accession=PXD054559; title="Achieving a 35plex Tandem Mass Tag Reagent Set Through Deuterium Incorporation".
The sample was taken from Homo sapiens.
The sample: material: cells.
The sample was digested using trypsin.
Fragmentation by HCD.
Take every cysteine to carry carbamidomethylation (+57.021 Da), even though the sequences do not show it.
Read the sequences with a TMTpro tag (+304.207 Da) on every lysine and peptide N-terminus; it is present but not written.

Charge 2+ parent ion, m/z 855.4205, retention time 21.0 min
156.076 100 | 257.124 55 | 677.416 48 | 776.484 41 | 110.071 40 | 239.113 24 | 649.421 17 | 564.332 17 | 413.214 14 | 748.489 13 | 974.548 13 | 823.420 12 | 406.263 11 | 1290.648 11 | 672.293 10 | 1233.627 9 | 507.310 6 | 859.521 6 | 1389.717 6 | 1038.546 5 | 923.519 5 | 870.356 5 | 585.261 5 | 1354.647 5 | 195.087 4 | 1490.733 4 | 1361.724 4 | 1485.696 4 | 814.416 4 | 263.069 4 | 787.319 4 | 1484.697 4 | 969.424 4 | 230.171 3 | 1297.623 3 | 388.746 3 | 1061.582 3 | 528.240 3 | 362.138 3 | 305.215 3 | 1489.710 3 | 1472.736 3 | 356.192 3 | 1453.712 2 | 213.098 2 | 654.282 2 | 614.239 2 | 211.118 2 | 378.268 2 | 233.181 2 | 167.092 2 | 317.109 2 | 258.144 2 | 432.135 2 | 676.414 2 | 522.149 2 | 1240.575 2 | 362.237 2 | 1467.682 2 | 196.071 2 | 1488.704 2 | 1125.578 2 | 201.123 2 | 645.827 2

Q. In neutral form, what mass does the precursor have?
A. 1708.826 Da, obtained as 2 × (m/z − 1.00728).

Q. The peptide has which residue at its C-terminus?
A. H (histidine).

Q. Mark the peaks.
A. y1 (156.076) | y2 (257.124) | b4 (677.416) | b5 (776.484) | H immonium (110.071) | y2-H2O (239.113) | a4 (649.421) | b3 (564.332) | y4 (413.214) | a5 (748.489) | b7-CH4SO (974.548) | precursor-CH4SO++ (823.420) | b1 (406.263) | b11-CH4SO (1290.648) | y7 (672.293) | b10-CH4SO (1233.627) | b2 (507.310) | b6-CH4SO (859.521) | b12-CH4SO (1389.717) | b7 (1038.546) | b6 (923.519) | y9-CH4SO (870.356) | y6 (585.261) | b11 (1354.647) | internal-M[Oxidation]D (263.069) | y8 (787.319) | y10-CH4SO (969.424) | b10 (1297.623) | b8-CH4SO (1061.582) | y5 (528.240) | internal-VM[Oxidation]D (362.138) | whole tag (305.215) | y3 (356.192) | b12 (1453.712) | y7-H2O (654.282) | a1 (378.268) | internal-SGDG (317.109) | internal-GVT (258.144) | y13-CH4SO (1240.575) | b8 (1125.578) | internal-VT (201.123)

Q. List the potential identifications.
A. TTGIVM[Oxidation]DSGDGVTH
Certainty: 0.99

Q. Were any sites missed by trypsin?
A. Missed cleavages: none.

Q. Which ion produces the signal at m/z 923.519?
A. m/z: 923.519 | Ion: b6 | Description: the first 6 residues (TTGIVM), charge 1+

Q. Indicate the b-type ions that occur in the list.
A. b1, b2, b3, b4, b5, b6, b7, b8, b10, b11 and b12.

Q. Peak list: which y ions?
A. y1, y2, y3, y4, y5, y6, y7 and y8.